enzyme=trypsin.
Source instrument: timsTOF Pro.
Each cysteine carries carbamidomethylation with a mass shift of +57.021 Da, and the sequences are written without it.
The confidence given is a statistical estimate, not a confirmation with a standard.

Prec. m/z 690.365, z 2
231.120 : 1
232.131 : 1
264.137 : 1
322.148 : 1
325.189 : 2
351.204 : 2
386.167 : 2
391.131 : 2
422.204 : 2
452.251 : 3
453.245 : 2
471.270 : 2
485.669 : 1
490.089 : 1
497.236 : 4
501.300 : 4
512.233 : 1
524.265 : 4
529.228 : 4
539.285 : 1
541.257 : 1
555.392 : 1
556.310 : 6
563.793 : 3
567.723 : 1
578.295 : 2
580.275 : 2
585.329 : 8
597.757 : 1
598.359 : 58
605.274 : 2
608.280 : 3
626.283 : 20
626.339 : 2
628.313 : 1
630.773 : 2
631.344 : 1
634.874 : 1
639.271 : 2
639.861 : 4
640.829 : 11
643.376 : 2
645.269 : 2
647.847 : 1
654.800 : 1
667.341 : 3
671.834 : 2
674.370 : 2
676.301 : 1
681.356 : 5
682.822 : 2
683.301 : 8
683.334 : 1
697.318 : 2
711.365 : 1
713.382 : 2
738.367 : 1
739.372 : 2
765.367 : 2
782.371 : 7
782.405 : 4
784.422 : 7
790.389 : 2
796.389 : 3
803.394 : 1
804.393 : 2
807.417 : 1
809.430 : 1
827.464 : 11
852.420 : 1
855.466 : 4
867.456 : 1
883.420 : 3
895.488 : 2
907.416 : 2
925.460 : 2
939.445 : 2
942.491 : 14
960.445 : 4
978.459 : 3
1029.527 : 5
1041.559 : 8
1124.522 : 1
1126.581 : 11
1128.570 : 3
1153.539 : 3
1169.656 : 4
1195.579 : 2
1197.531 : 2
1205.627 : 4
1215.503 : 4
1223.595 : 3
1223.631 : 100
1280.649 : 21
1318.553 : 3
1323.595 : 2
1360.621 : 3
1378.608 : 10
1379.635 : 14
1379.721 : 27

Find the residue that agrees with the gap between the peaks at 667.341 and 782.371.
With a residue mass of 115.027, aspartate (D) matches the gap of 115.030.

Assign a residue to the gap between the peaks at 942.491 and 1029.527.
The difference is 87.036, which corresponds to serine (S), residue mass 87.032.

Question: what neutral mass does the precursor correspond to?
The calculation (m/z − 1.00728) × 2 returns 1378.715 Da.

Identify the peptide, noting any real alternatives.
VGPPSSAADPPSAVK - 99%

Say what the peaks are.
* 501.300 = y5
* 598.359 = y6
* 713.382 = y7
* 784.422 = y8
* 855.466 = y9
* 942.491 = y10
* 1029.527 = y11
* 1126.581 = y12
* 563.793 = y12++
* 1223.631 = y13
* 1280.649 = y14
* 640.829 = y14++
* 351.204 = b4
* 667.341 = b8
* 782.371 = b9
* 925.460 = y10-NH3
* 1205.627 = y13-H2O
* 578.295 = b7-H2O
* 681.356 = prec-H2O++
* 1379.721 = prec
* 452.251 = internal-PPSAV
* 529.228 = internal-PSSAAD

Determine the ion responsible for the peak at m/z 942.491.
That's y10 at m/z 942.491, in other words the last 10 residues (SAADPPSAVK), charge 1+.